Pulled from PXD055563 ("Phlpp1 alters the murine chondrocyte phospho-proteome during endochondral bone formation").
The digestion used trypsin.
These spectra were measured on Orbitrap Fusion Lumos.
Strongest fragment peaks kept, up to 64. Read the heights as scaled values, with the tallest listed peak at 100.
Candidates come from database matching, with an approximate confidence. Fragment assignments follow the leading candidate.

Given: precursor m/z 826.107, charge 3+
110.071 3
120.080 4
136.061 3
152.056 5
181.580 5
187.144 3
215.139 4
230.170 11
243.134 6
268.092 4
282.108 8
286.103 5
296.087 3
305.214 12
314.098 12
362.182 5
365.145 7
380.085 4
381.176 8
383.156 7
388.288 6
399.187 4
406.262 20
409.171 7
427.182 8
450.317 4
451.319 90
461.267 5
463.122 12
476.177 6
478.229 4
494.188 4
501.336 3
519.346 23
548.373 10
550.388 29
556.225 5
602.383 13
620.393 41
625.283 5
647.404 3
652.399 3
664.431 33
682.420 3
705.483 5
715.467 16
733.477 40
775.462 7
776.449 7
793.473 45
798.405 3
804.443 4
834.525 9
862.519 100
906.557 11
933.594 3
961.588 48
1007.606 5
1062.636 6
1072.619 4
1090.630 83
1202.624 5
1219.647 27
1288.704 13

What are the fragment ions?
b5 (862.519); y1 (451.319); b7 (1090.630); b6 (961.588); y4 (793.473); b3 (620.393); b4 (733.477); y3 (664.431); y2 (550.388); b2 (519.346); b1 (406.262); b4-H2O (715.467); y9-H3PO4 (1288.704); b3-H2O (602.383); whole tag (305.214); y5 (906.557); a5 (834.525); y4-NH3 (776.449); y4-H2O (775.462); a7 (1062.636); int(LE) (243.134); a4 (705.483); y6 (1007.606); b7-H2O (1072.619); int(IT) (215.139); int(PS(ph)D) (380.085); y3-NH3 (647.404); a6 (933.594); b2-H2O (501.336); int(IT-CO) (187.144)

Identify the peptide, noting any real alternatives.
{"(tmtpro)-TITLEVEPS(ph)DTIENVK(tmtpro)": "high, 98%"}

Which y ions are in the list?
y1, y2, y3, y4, y5 and y6.

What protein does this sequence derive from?
Ubiquitin-ribosomal protein eS31 fusion protein (Rps27a, P62983), residues 12 to 27 (other genes whose proteins hold it: 6).

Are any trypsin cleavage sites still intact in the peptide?
Zero.